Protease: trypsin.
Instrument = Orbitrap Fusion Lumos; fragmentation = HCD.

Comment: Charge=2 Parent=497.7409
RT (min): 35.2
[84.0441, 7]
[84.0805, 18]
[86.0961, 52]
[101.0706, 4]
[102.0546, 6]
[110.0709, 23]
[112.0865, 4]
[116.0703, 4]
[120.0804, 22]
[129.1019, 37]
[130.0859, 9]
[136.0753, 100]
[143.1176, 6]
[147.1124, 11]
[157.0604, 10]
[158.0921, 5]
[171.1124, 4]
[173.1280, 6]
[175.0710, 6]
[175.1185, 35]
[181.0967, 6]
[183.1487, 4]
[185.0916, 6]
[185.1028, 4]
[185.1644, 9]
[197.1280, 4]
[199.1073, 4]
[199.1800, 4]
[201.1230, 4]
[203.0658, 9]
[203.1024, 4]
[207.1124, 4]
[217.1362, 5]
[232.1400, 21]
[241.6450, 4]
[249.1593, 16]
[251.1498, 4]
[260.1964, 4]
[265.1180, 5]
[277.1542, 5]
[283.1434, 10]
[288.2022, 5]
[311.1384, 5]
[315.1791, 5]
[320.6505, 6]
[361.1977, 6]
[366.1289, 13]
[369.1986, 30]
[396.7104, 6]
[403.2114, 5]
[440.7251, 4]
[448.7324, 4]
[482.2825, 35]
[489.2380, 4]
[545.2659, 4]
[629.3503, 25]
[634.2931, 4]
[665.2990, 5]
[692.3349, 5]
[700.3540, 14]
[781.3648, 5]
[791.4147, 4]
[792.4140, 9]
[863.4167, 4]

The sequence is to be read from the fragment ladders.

Charge 2+ and m/z 497.7409 put the neutral mass of the precursor at 993.467 Da.

y ladder (C-terminus first), start = water + proton (19.018):
y1 175.1185: +156.1007 = R
y2 232.1400: +57.0215 = G
y3 369.1986: +137.0586 = H
y4 482.2825: +113.0839 = L/I
y5 629.3503: +147.0678 = F
y6 792.4140: +163.0637 = Y
What remains between the final y ion and the whole peptide (MH+)? 202.06 = tentatively A + M, or C + V, or D + S, order unknown

b series (read from the N-terminus; start 1.007, a proton):
b2 203.0658: +202.0585 = tentatively A + M, or C + V, or D + S, order unknown
b3 366.1289: +163.0631 = Y

The steps fix [202.0585 Da]YFLHGR, where a mass stands for residues that they leave open. I and L are not distinguished.

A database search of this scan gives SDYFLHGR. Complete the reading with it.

The gap of 202.0585 is SD, calculated 202.059.
The whole peptide comes to 993.467 Da, against 993.467 measured.

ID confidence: confident
Peak assignments:
86.0961 → imm. L/I
110.0709 → imm. H
112.0865 → imm. R-NH3
120.0804 → imm. F
136.0753 → imm. Y
158.0921 → y1-NH3
175.0710 → a2
175.1185 → y1
203.0658 → b2
232.1400 → y2
241.6450 → y4²⁺
251.1498 → int LH
283.1434 → int YF-CO
311.1384 → int YF
315.1791 → y5²⁺
366.1289 → b3
369.1986 → y3
396.7104 → y6²⁺
482.2825 → y4
629.3503 → y5
792.4140 → y6